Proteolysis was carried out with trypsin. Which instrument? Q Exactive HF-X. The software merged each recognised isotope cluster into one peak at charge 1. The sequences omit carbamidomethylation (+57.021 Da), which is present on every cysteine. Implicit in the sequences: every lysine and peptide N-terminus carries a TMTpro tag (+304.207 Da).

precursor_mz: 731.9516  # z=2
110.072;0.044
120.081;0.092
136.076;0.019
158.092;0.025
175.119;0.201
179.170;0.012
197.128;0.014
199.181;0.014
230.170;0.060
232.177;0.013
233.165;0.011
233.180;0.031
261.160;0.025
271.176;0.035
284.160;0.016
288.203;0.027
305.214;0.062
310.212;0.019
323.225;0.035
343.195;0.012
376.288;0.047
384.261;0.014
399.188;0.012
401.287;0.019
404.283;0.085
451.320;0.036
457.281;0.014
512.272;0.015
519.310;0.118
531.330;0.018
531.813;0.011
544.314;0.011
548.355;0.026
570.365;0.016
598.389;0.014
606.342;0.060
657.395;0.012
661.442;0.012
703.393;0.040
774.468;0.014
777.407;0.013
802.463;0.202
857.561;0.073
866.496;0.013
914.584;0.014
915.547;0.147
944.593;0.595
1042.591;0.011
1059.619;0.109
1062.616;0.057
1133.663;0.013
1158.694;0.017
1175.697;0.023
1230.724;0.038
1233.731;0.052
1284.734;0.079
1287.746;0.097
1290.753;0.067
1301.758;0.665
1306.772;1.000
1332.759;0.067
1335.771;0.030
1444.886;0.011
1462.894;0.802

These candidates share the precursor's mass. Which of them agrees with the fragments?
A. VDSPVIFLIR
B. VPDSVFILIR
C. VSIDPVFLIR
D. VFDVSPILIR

A, sequence VDSPVIFLIR.

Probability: 0.99
Explained peaks: precursor (1462.894); y8 (944.593); b5 (802.463); y1 (175.119); b6 (915.547); b2 (519.310); y9 (1059.619); imm(F) (120.081); b1 (404.283); y7 (857.561); tag ion (305.214); b3 (606.342); b7 (1062.616); a1 (376.288); b4 (703.393); y2-NH3 (271.176); y2 (288.203); y4 (548.355); y1-NH3 (158.092); b8 (1175.697); y3 (401.287); int PVI (310.212); y4-NH3 (531.330); int SPV (284.160); int PVIFL (570.365); y3-NH3 (384.261); a5 (774.468); int PVIF (457.281); y5 (661.442); int DSPV (399.188); y9-NH3 (1042.591)